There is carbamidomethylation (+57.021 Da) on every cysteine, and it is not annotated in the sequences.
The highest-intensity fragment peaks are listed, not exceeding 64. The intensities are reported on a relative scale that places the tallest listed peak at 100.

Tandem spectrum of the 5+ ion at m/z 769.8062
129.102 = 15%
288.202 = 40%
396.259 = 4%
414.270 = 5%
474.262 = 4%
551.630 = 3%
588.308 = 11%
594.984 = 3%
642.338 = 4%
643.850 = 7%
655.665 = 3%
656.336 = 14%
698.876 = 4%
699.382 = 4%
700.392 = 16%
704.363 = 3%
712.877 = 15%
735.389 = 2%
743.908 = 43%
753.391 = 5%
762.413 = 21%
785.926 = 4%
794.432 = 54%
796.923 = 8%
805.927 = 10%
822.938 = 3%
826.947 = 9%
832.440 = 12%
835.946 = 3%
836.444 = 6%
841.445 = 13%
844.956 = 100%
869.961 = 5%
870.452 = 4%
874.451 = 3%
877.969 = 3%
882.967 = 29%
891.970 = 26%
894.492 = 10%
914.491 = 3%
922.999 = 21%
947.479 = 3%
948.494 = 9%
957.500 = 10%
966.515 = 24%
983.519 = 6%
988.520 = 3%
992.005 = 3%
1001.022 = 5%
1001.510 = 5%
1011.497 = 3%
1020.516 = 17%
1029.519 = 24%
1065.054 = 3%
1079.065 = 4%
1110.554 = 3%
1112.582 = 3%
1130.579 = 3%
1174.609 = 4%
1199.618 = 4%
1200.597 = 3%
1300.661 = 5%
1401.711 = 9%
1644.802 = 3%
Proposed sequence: KLATPTYGDLNHLVSATMSGVTTSLRFPGQLNADLR, 99%
PTMs: none
Formula: C168H274N48O53S
Theoretical neutral mass: 3843.9942 Da
Explained intensity: 79%
Backbone bonds with an ion: 21 of 35
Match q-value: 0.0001
Taxon: Homo sapiens
Residues the ladder does not order: K1-T4, P5-D9, L10-N11, R26-F27, P28-L31, A33-D34, L35-R36
Ions assigned:
y2: 288.202
y4: 474.262
y5: 588.308
y9: 983.519
y11²⁺: 643.850
y12²⁺: 700.392
y13²⁺: 743.908
y14²⁺: 794.432
y15²⁺: 844.956
y16²⁺: 894.492
y17²⁺: 922.999
y18²⁺: 966.515
b4: 414.270
b9: 947.479
b11: 1174.609
b12²⁺: 656.336
b13²⁺: 712.877
b14²⁺: 762.413
b15²⁺: 805.927
b16²⁺: 841.445
b17²⁺: 891.970
b17³⁺: 594.984
b20²⁺: 1029.519
b22³⁺: 753.391
y10-H2O: 1112.582
y13-NH3²⁺: 735.389
y15-H2O²⁺: 835.946
y15-NH3²⁺: 836.444
y17-NH3²⁺: 914.491
b4-H2O: 396.259
b13-NH3²⁺: 704.363
b15-H2O²⁺: 796.923
b17-H2O²⁺: 882.967
b19-H2O²⁺: 992.005
b20-H2O²⁺: 1020.516

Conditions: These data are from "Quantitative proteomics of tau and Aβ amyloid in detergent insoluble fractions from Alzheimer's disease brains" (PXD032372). Derived from Homo sapiens. Sample conditions: material: frontal cortex; clinical group: Alzheimer's disease. Cleaved with Lys-N. Fragmentation by HCD; spectra measured on Orbitrap Eclipse.